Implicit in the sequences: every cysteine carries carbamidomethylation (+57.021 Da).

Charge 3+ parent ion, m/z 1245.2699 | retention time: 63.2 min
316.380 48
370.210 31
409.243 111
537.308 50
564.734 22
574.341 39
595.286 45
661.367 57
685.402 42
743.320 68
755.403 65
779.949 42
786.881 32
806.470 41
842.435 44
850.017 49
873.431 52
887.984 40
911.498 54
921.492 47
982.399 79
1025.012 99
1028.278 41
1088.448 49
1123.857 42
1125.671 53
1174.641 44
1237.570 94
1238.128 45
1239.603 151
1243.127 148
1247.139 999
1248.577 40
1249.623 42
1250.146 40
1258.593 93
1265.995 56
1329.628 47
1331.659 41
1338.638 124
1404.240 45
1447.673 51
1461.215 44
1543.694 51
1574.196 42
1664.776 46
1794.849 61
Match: YLISTETINQSEVEAVEAALNEAEADTSAFQYVK [low, 60%]
Observed mass: 3732.788 Da
Peak labels: 409.243 y3, 537.308 y4, 755.403 y6, 842.435 y7, 1258.593 y11, 1329.628 y12, 921.492 b8, 1239.603 precursor-17^3+

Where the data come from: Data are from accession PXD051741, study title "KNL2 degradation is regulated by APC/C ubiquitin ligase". Taxon: Arabidopsis thaliana. Sample details: extract: IgG bead affinity purification, in-gel tryptic digest. Proteolysis: trypsin. Mass spectrometer used: maXis.